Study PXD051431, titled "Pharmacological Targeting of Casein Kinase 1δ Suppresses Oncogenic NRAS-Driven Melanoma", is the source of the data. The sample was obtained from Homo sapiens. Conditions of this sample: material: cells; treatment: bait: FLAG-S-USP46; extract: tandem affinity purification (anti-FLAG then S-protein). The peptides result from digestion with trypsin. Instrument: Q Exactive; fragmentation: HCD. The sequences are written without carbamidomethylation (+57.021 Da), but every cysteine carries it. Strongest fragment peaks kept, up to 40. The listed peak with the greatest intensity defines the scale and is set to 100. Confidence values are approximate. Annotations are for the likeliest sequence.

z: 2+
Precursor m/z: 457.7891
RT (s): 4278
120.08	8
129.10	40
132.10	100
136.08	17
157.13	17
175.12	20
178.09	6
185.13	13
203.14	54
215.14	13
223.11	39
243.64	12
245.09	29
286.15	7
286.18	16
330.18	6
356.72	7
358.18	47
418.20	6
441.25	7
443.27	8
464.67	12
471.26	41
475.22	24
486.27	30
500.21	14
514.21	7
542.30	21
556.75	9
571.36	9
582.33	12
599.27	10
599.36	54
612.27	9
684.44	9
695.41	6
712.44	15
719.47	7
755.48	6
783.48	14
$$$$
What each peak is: y1 +L at 132.10, y2 +A at 203.14, b4 at 486.27, b4^2 at 243.64, b5 +I at 599.36, b6 +L at 712.44, b6^2 at 356.72, b7 +A at 783.48, y2-H2O at 185.13, b5-NH3 at 582.33, b6-NH3 at 695.41, b7-CH4SO at 719.47, a5 at 571.36, a6 at 684.44, a7 at 755.48, LPM(+15.99) internal at 358.18, LPM(+15.99)I internal at 471.26, PM(+15.99)ILA internal at 542.30
Suggested sequence: KLPM(+15.99)ILAL, high
Modifications: oxidation on M4
Formula: C43H79N9O10S
Calculated monoisotopic mass: 913.5671 Da
Precursor mass error: -3.7 ppm
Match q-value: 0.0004
Precursor neutral mass: 913.564 Da
Peptide ends: one end was not made by the enzyme
Stretches of unproven order: K1-M4